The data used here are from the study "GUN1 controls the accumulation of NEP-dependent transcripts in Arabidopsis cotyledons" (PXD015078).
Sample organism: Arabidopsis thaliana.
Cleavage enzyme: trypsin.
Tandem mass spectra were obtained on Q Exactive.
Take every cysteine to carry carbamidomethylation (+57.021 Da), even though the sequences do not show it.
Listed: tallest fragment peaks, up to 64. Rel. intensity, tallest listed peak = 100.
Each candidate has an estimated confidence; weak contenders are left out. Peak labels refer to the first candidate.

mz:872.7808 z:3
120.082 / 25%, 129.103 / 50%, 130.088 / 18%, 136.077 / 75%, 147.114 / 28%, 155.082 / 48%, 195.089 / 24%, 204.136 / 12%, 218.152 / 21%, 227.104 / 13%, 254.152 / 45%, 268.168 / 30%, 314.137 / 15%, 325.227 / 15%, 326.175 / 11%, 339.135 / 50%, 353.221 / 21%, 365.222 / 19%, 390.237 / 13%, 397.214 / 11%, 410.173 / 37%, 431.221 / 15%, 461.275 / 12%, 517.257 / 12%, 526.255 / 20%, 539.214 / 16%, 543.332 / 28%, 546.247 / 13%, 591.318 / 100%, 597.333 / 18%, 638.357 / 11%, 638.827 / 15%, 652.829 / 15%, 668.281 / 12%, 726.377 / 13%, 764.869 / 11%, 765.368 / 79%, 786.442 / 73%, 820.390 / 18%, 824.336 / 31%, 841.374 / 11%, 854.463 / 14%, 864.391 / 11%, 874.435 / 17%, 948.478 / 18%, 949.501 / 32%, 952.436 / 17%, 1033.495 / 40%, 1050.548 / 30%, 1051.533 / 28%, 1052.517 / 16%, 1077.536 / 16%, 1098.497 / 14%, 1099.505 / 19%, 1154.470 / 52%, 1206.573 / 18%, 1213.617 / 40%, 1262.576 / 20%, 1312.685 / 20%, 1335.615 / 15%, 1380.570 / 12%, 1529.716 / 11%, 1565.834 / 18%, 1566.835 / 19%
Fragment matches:
- 147.11: y_1 +K
- 204.14: y_2 +G
- 390.24: y_4 +SV
- 461.28: y_5 +A
- 786.44: y_8 +PEV
- 949.50: y_9 +Y
- 1050.55: y_10 +T
- 1213.62: y_11 +Y
- 1312.69: y_12 +V
- 1565.83: y_15 +PGV
- 195.09: b_2 +HG
- 431.22: b_4 +HV
- 546.25: b_5 +D
- 824.34: b_7 +YD
- 952.44: b_8 +K
- 526.26: b_9^2 +V
- 652.83: b_12^2 +PGV
- 129.10: y_1-18
- 130.09: y_1-17
- 726.38: y_14-17^2
- 314.14: b_3-18
- 1033.50: b_9-18
- 254.15: internal-VPG
- 325.23: internal-KVP
- 326.18: internal-PEV
- 353.22: internal-VPGV
- 397.21: internal-PEVA
- 136.08: imm Y
- 1566.84: y_15 13C
Top hit: HGHVDYDKVPGVVYTYPEVASVGK (99%)
Elemental formula: C120H178N30O36; Monoisotopic mass: 2615.3020 Da; Error: +7.1 ppm; Intensity explained: 47%; Bonds covered: 15 of 23; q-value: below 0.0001; Measured neutral mass: 2615.321 Da; Stretches of unproven order: H1-G2, H3-V4, Y6-D7, P10-V12, P17-V19, S21-V22